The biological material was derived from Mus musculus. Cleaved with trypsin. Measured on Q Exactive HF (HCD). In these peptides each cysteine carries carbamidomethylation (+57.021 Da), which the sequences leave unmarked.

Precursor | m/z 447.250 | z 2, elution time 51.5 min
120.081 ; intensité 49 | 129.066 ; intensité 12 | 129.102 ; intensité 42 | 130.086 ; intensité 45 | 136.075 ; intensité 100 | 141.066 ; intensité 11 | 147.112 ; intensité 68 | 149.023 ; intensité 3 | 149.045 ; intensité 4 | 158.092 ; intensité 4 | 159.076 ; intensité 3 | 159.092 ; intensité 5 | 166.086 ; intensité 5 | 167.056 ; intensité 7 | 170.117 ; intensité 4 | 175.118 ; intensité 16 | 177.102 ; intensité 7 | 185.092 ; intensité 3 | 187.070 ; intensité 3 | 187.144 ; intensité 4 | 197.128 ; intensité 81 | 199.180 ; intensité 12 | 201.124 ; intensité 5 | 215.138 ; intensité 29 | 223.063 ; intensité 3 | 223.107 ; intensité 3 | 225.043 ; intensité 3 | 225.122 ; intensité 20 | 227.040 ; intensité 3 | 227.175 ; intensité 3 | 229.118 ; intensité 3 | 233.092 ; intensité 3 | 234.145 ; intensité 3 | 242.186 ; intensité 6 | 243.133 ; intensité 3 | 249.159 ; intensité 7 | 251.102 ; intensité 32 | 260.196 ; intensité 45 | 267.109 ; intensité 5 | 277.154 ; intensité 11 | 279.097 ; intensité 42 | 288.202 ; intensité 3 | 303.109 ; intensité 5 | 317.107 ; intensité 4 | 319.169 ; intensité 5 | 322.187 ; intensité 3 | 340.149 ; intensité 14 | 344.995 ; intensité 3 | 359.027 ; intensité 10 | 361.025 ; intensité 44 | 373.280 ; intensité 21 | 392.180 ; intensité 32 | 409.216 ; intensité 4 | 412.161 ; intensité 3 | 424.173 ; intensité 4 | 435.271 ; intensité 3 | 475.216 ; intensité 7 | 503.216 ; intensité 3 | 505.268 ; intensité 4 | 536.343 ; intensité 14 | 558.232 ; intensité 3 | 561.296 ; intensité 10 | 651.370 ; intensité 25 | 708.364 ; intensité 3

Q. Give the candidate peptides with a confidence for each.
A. ELDYLIK, 99%

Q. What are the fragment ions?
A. {"y_1+ +K": 147.112, "y_2+ +I": 260.196, "y_3+ +L": 373.280, "y_4+ +Y": 536.343, "y_5+ +D": 651.370, "b_2+ +EL": 243.133, "y_1-H2O+": 129.102, "y_1-NH3+": 130.086, "y_2-H2O+": 242.186, "b_2-H2O+": 225.122, "b_3-H2O+": 340.149, "b_4-H2O+": 503.216, "a_2+": 215.138, "internal-LI-CO": 199.180, "internal-LD-CO": 201.124, "internal-LI": 227.175, "internal-LD": 229.118, "internal-YL-CO": 249.159, "internal-DY-CO": 251.102, "internal-YL": 277.154, "internal-DY": 279.097, "internal-LDY": 392.180, "internal-LDYL": 505.268, "imm(Y)": 136.075}

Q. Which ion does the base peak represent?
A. At m/z 136.075 the ion is imm(Y), which denotes the immonium ion of tyrosine.

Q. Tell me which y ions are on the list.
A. y1, y2, y3, y4 and y5.

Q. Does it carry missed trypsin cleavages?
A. None were missed.